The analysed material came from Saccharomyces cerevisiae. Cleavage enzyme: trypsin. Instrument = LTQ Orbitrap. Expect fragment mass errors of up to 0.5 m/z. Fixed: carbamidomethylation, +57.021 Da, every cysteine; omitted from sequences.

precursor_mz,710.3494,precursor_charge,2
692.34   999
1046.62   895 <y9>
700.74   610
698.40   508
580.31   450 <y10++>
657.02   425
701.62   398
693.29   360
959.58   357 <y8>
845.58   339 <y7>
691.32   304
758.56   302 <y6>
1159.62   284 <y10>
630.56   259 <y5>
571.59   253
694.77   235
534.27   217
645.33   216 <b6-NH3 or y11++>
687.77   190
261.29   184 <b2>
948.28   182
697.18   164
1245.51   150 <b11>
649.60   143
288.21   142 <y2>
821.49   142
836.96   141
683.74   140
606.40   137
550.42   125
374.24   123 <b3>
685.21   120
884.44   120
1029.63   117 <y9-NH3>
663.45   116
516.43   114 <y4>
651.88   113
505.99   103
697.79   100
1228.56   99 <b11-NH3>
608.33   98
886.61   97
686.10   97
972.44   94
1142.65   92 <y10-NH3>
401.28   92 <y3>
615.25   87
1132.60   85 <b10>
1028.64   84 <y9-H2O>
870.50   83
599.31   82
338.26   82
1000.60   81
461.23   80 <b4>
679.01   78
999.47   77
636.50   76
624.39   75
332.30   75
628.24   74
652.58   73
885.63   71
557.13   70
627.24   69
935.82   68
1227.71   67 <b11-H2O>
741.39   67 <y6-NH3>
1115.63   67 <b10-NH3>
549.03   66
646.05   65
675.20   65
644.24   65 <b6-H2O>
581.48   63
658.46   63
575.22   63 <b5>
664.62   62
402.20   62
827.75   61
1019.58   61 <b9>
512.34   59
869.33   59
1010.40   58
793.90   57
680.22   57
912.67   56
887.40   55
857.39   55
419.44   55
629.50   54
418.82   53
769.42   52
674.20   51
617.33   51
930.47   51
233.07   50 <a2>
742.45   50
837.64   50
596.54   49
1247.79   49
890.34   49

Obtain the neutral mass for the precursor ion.
That works out to 1418.684 Da: (m/z − 1.00728) × 2.

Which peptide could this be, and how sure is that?
MEISNSQNDIIR
Certainty: 99%
Could also be: nothing close

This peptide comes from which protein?
Bud site selection protein 6 (BUD6, P41697), residues 454 to 465.

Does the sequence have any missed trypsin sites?
No missed cleavages.

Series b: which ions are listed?
b2, b3, b4, b5, b9, b10 and b11.